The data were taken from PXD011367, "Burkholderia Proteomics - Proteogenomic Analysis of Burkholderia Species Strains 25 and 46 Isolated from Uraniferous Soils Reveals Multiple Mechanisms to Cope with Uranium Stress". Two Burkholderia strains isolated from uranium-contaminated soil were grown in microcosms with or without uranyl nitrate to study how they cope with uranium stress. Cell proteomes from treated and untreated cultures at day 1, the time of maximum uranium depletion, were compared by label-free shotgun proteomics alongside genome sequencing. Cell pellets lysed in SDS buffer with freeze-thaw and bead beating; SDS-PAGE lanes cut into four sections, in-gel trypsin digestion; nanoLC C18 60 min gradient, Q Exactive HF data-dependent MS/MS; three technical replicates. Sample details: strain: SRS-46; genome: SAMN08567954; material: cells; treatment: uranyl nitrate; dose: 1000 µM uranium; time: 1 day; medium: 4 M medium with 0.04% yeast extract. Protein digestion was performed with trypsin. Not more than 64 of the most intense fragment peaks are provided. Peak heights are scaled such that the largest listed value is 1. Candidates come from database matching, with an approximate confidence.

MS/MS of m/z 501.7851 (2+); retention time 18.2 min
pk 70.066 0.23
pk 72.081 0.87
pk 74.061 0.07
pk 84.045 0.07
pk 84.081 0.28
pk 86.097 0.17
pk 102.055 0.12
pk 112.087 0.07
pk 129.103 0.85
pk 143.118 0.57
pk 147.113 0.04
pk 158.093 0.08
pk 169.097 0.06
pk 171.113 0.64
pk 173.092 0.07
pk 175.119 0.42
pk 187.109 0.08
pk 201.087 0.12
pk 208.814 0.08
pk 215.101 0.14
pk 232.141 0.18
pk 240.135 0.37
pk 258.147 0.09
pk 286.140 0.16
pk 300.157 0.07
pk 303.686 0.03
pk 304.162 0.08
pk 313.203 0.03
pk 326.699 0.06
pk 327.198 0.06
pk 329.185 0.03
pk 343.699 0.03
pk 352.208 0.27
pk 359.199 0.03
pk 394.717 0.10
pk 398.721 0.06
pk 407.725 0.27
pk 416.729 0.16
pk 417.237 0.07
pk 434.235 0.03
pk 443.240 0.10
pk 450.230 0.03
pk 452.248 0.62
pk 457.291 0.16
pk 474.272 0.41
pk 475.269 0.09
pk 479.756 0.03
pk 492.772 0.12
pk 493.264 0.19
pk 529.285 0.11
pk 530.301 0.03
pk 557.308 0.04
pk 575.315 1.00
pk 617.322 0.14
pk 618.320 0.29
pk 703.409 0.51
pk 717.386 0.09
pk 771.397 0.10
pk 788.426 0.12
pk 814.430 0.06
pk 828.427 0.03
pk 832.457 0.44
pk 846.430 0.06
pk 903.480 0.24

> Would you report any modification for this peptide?
No modification to report.

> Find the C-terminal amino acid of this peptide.
The residue is arginine (R).

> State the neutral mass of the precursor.
It comes to 1001.556 Da, via (m/z − 1.00728) × 2.

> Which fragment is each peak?
175.119 (y1) | 304.162 (y2) | 474.272 (y4) | 575.315 (y5) | 703.409 (y6) | 352.208 (y6++) | 832.457 (y7) | 416.729 (y7++) | 903.480 (y8) | 452.248 (y8++) | 171.113 (b2) | 300.157 (b3) | 158.093 (y1-NH3) | 557.308 (y5-H2O) | 343.699 (y6-NH3++) | 407.725 (y7-H2O++) | 443.240 (y8-H2O++) | 143.118 (a2) | 492.772 (prec-H2O++) | 493.264 (prec-NH3++) | 173.092 (internal AE-CO) | 201.087 (internal AE) | 240.135 (internal EK-H2O) | 258.147 (internal EK) | 329.185 (internal AEK) | 72.081 (imm(V)) | 74.061 (imm(T)) | 84.045 (imm(E-H2O)) | 84.081 (imm(K-NH3)) | 86.097 (imm(L/I)) | 102.055 (imm(E)) | 112.087 (imm(R-NH3))

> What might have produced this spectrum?
VAEKTGLER
Confidence: 0.99